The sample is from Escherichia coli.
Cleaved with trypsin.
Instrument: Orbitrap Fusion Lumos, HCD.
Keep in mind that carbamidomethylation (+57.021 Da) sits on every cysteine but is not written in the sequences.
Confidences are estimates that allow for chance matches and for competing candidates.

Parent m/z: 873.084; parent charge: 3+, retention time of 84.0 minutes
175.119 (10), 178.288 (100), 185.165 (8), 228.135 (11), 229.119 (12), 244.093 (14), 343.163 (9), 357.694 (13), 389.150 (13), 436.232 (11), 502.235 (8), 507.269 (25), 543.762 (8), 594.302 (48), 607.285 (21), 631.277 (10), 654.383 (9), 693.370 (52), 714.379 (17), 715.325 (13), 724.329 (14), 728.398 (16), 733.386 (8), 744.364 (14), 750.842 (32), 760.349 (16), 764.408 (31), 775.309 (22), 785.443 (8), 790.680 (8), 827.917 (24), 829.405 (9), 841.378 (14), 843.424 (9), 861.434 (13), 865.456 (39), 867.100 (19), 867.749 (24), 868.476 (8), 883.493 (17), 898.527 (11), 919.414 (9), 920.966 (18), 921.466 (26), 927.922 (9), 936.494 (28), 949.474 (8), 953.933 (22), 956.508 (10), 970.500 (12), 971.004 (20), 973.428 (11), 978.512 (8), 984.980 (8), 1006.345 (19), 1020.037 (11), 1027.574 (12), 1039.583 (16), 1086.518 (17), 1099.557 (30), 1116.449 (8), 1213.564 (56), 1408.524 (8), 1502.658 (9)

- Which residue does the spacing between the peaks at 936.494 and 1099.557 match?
  gap=163.063; residue=tyrosine (Y); residue mass=163.063

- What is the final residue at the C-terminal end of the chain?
  Arginine, written R.

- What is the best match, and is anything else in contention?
    VECLELDNLMETAYATAVSANFR (0.99)

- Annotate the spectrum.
  y1 at 175.119, b2 at 229.119, LDN internal at 343.163, b3 at 389.150, y3 at 436.232, b4 at 502.235, y4 at 507.269, y5 at 594.302, b5 at 631.277, y6 at 693.370, b6 at 744.364, y7 at 764.408, b7-H2O at 841.378, y8 at 865.456, y9 at 936.494, b8 at 973.428, y18-H2O^2 at 984.980, b9 at 1086.518, y10 at 1099.557

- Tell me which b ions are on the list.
  b2, b3, b4, b5, b6, b8 and b9.

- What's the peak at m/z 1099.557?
  At m/z 1099.557 the ion is y10, which denotes the last 10 residues (YATAVSANFR), charge 1+.

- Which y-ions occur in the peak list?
  y1, y3, y4, y5, y6, y7, y8, y9 and y10.